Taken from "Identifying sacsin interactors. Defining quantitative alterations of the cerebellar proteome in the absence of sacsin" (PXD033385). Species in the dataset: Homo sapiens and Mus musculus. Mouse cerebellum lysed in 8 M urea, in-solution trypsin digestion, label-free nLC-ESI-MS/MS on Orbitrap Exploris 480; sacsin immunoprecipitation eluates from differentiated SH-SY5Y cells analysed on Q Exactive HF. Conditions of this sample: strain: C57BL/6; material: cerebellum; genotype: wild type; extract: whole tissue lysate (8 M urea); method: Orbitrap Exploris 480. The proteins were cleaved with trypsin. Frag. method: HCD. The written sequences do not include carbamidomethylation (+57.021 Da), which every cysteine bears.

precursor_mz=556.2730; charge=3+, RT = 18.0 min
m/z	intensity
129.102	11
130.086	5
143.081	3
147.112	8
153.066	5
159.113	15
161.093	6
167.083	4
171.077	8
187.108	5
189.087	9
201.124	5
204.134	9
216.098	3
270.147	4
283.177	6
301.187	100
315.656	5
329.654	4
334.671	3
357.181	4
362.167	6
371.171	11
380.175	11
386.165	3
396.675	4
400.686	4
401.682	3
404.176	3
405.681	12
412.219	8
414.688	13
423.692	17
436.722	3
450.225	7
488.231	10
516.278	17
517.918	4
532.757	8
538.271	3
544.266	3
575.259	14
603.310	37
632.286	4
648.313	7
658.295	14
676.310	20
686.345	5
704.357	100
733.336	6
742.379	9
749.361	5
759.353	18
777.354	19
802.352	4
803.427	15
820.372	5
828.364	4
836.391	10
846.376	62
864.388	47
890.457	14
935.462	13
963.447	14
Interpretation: ERAMSTTSVTSSQPGK
How sure: 99%
Competing matches: -
PTMs: none
Intensity explained: 82%
Source protein: Drebrin-like protein (Dbnl, Q62418)
Precursor neutral mass: 1665.797 Da
Fragment ions:
129.102	11	y1-H2O
130.086	5	y1-NH3
143.081	3	unassigned
147.112	8	y1
153.066	5	unassigned
159.113	15	unassigned
161.093	6	int(ST-CO)
167.083	4	unassigned
171.077	8	int(ST-H2O)
187.108	5	y2-NH3
189.087	9	int(ST)
201.124	5	int(VT)
204.134	9	y2
216.098	3	int(SQ)
270.147	4	unassigned
283.177	6	y3-H2O
301.187	100	y3
315.656	5	unassigned
329.654	4	b6-H2O(2+)
334.671	3	unassigned
357.181	4	unassigned
362.167	6	unassigned
371.171	11	unassigned
380.175	11	b7-H2O(2+)
386.165	3	unassigned
396.675	4	unassigned
400.686	4	unassigned
401.682	3	unassigned
404.176	3	int(TSSQ)
405.681	12	unassigned
412.219	8	y4-NH3
414.688	13	unassigned
423.692	17	b8-H2O(2+)
436.722	3	y9-H2O(2+)
450.225	7	unassigned
488.231	10	b4
516.278	17	y5
517.918	4	unassigned
532.757	8	b10(2+)
538.271	3	y11-NH3(2+)
544.266	3	unassigned
575.259	14	b5
603.310	37	y6
632.286	4	unassigned
648.313	7	a6
658.295	14	b6-H2O
676.310	20	b6
686.345	5	y7-H2O
704.357	100	y7
733.336	6	unassigned
742.379	9	unassigned
749.361	5	a7
759.353	18	b7-H2O
777.354	19	b7
802.352	4	unassigned
803.427	15	y8
820.372	5	unassigned
828.364	4	unassigned
836.391	10	a8
846.376	62	b8-H2O
864.388	47	b8
890.457	14	y9
935.462	13	a9
963.447	14	b9